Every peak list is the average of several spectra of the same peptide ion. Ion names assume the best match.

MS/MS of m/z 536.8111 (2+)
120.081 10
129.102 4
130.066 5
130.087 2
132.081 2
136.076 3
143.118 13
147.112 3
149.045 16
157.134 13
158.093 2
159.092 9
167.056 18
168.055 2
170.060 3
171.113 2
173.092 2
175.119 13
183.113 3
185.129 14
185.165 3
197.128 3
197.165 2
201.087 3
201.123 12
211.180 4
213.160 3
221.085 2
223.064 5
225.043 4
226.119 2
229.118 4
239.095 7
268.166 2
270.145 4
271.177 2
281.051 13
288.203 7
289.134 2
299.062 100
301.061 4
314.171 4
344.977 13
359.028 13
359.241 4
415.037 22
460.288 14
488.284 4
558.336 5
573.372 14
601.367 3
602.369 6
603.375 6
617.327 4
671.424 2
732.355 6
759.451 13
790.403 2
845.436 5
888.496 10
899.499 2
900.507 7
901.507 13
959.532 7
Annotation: y1 = 175.119 | y2 = 288.203 | y3 = 359.241 | y4 = 460.288 | y5 = 573.372 | y6 = 759.451 | y7 = 888.496 | y8 = 959.532 | b2 = 185.129 | b3 = 314.171 | y1-NH3 = 158.093 | y2-NH3 = 271.177 | a2 = 157.134 | imm. W = 159.092
Peptide: LAEWLTALR (confidence 99%)
Molecular formula: C50H81N13O13; Calculated mass: 1071.6077 Da; Bonds covered: 8 of 8; Protein: Pyridoxine/pyridoxal/pyridoxamine kinase (pdxK, P40191); Order not shown by the fragments: none

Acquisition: The sample was sourced from Escherichia coli. Ion dissociation was performed by HCD.